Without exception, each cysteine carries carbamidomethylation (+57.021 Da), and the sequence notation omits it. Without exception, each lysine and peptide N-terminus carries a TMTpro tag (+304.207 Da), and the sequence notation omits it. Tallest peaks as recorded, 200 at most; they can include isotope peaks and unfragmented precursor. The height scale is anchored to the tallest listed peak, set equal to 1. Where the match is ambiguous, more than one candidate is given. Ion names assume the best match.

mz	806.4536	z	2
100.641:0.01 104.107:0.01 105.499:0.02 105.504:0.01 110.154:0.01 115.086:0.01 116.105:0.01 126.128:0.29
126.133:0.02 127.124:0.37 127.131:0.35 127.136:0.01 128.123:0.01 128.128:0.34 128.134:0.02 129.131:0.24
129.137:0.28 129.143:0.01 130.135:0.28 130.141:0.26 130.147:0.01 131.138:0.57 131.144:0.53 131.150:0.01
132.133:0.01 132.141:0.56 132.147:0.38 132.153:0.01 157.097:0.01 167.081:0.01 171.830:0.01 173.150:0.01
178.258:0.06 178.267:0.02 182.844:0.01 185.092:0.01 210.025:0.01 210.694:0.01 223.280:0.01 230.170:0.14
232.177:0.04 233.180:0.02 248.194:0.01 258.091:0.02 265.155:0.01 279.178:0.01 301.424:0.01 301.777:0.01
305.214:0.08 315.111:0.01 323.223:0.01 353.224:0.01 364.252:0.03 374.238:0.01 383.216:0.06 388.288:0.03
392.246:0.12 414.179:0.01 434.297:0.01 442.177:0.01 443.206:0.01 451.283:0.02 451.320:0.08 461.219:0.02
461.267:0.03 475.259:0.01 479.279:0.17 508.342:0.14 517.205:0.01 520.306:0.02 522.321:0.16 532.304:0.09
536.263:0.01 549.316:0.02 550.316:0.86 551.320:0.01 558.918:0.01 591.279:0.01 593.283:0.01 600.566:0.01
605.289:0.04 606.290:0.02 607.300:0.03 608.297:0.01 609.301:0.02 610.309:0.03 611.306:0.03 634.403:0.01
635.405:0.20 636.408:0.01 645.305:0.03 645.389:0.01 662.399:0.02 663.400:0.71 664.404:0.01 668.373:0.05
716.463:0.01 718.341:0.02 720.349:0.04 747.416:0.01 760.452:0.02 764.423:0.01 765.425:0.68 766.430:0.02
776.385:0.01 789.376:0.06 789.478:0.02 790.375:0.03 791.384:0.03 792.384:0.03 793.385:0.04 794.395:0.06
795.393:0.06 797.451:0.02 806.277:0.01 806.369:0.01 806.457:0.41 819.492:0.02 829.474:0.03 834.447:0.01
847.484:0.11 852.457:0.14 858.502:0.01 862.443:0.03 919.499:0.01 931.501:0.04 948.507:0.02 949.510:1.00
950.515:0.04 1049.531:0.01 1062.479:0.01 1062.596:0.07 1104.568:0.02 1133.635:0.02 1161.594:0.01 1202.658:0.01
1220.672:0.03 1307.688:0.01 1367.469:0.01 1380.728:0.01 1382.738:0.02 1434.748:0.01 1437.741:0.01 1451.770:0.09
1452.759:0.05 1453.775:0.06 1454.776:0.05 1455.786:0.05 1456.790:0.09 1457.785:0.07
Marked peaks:
  451.32 y1+
  508.34 y2+
  668.37 y3+
  765.43 y4+
  852.46 y5+
  949.51 y6+
  475.26 y6++
  1062.60 y7+
  1133.64 y8+
  1220.67 y9+
  392.25 b1+
  479.28 b2+
  550.32 b3+
  663.40 b4+
  760.45 b5+
  847.48 b6+
  1104.57 b8+
  1161.59 b9+
  434.30 y1-NH3+
  747.42 y4-H2O+
  834.45 y5-H2O+
  931.50 y6-H2O+
  1202.66 y9-H2O+
  461.27 b2-H2O+
  532.30 b3-H2O+
  645.39 b4-H2O+
  829.47 b6-H2O+
  364.25 a1+
  451.28 a2+
  522.32 a3+
  635.41 a4+
  819.49 a6+
  797.45 parent-H2O++
  806.46 parent++
  157.10 internal PS-CO
  167.08 internal PS-H2O
  185.09 internal PS
  258.09 internal PC
  315.11 internal PCG
  442.18 internal PSPC
  305.21 whole tag
  126.13 reporter
  126.13 reporter
  127.12 reporter
  127.13 reporter
  127.14 reporter
  128.12 reporter
  128.13 reporter
  128.13 reporter
  129.13 reporter
  129.14 reporter
  129.14 reporter
  130.14 reporter
  130.14 reporter
  130.15 reporter
  131.14 reporter
  131.14 reporter
  131.15 reporter
  132.13 reporter
  132.14 reporter
  132.15 reporter
  132.15 reporter
  551.32 b3+ iso1
  636.41 a4+ iso1
  664.40 b4+ iso1
  766.43 y4+ iso1
  950.52 y6+ iso1
Sequence: SSAIPSPCGK
Confidence: 0.99
Modified residues: only the fixed ones
Chemical formula: C57[13C]14H120N14[15N]4O21S
Calculated monoisotopic mass: 1610.8947 Da
Bond coverage: 9 of 9
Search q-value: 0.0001
From protein: Very long-chain specific acyl-CoA dehydrogenase, mitochondrial (Acadvl, P50544)
Location: 231-240
Species: Mus musculus
Measured neutral mass: 1610.893 Da

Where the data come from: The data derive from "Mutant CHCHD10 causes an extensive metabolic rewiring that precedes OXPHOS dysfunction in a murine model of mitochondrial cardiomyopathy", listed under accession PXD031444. Taxonomy: Mus musculus. Experimental condition: material: heart. Enzyme: trypsin. MS/MS on Orbitrap Fusion Lumos, fragmentation by HCD.